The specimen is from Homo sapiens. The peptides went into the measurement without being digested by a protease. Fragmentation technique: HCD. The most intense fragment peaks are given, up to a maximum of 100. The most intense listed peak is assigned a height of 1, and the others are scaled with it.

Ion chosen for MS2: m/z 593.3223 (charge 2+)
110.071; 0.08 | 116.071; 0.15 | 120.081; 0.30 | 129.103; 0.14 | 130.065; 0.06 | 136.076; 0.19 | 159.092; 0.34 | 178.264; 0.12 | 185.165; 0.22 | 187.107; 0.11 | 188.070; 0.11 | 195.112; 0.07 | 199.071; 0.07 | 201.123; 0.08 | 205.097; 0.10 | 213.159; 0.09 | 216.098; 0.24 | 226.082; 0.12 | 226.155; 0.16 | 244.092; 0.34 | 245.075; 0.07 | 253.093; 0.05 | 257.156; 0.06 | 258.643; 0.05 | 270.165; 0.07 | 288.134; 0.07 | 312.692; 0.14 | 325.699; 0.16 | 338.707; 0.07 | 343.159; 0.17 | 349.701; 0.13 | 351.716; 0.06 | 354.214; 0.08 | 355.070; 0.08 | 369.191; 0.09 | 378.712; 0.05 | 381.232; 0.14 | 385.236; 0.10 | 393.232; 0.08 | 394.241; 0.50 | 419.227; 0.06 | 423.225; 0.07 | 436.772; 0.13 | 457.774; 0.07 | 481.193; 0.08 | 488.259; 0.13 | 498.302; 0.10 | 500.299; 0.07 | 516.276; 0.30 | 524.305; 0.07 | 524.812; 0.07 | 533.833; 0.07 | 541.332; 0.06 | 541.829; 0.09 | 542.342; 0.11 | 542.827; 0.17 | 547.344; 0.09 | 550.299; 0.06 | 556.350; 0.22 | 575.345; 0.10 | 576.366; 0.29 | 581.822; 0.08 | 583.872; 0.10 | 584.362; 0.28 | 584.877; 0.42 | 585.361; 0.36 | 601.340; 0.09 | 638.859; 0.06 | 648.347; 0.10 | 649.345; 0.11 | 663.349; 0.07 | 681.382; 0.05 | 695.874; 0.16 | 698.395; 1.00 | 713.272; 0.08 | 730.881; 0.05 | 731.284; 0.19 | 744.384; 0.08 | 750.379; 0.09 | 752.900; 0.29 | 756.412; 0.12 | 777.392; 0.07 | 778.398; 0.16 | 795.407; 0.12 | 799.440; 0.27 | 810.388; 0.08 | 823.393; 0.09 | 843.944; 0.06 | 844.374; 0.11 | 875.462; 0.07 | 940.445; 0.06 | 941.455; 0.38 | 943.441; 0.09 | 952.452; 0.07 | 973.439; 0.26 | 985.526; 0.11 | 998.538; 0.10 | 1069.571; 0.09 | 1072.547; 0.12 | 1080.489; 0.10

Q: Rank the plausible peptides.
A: LSWTPIAQNR [0.99]

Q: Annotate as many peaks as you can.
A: 159.092 [imm. W], 201.123 [b2], 349.701 [y6(2+)], 369.191 [b3-H2O], 488.259 [b4], 601.340 [y5], 698.395 [b6], 799.440 [y7], 985.526 [y8], 1072.547 [y9]